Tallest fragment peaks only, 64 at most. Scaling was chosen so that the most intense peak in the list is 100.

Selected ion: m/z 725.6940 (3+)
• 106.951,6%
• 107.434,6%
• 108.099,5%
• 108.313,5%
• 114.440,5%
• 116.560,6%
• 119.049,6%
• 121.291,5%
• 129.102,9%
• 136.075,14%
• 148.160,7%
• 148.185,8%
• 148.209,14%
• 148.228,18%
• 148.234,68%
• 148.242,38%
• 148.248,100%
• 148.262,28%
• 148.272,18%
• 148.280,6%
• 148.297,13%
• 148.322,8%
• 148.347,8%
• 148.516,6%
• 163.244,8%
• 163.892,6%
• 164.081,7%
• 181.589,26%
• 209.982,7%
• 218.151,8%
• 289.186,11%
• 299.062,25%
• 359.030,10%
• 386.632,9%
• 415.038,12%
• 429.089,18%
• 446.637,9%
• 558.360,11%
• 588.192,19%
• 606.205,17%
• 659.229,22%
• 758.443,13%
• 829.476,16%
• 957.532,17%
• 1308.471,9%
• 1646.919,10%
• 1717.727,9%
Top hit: [Gln->pyro-Glu]-QDYDTAVSNLQQADAAVIAAK - fairly confident, 90%
Elemental formula: C93H147N25O35 | Theoretical neutral mass: 2174.0491 Da | Precursor error: +5.1 ppm | Bond coverage: 6 of 20 | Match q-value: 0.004 | Order not shown by the fragments: Q1-T5, A6-Q11, D14-I18, A20-K21
Peaks accounted for: 218.151 y2, 289.186 y3, 758.443 y8, 829.476 y9, 957.532 y10, 606.205 b5, 129.102 y1-H2O, 588.192 b5-H2O, 659.229 b6-H2O, 136.075 Imm-Y

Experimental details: Digestion protease: trypsin. Mass spectrometer used: Orbitrap Eclipse.